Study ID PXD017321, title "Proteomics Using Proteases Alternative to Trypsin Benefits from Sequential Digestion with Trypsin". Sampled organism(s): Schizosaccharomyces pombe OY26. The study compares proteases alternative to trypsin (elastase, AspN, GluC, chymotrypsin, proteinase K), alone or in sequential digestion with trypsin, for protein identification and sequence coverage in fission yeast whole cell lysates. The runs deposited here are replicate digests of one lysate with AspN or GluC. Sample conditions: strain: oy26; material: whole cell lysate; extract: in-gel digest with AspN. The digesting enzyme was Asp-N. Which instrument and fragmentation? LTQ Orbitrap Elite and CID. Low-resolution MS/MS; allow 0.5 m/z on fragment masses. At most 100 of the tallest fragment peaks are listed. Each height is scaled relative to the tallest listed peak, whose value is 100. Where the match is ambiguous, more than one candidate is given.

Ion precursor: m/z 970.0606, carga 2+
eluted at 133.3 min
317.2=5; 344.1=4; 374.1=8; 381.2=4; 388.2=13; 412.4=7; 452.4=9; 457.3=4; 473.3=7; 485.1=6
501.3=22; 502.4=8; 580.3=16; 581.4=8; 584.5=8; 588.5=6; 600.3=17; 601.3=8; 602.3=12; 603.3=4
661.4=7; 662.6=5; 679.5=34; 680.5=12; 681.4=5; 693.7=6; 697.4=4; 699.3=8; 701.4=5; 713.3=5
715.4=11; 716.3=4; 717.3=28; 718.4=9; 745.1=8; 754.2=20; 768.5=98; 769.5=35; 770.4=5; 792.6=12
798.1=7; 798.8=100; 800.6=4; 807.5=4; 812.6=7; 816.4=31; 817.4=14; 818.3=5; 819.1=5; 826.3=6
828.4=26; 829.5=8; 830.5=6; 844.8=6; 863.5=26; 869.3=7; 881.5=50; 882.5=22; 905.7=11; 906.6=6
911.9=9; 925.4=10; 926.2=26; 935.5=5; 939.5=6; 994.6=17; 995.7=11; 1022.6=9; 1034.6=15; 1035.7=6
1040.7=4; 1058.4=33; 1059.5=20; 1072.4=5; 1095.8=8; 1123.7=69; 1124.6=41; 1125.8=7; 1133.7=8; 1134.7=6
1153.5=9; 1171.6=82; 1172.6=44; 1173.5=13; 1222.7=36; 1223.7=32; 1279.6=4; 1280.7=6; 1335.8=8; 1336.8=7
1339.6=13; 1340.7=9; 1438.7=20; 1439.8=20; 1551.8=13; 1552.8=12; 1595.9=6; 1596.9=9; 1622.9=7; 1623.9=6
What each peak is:
ion	m/z
y3	317.2
y4	388.2
y5	501.3
y6	600.3
y8	768.5
y9	881.5
y10	994.6
y11	1123.7
y12	1222.7
y13	1335.8
y15	1595.9
y15(2+)	798.8
b3	344.1
b6	717.3
b7	816.4
b9	1058.4
b10	1171.6
b12	1339.6
b13	1438.7
b14	1551.8
b15	1622.9
b6-H2O	699.3
b10-H2O	1153.5
y16(2+) or y9-H2O	863.5
y5 isotope	502.4
y6 isotope	601.3
b6 isotope	718.4
y8 isotope	769.5
b7 isotope	817.4
y9 isotope	882.5
y10 isotope	995.7
b9 isotope	1059.5
y11 isotope	1124.6
b10 isotope	1172.6
y12 isotope	1223.7
y13 isotope	1336.8
b12 isotope	1340.7
b13 isotope	1439.8
b14 isotope	1552.8
b15 isotope	1623.9
Proposed peptide: DVEPYLVELLPAVIAKVA - near certain, 99%
Molecular formula: C92H151N19O26; Theoretical neutral mass: 1938.1078 Da; Error: -0.6 ppm; Source protein: Elongation factor 3 (tef3, O94489); Protein positions: 88-105; Neutral mass: 1938.107 Da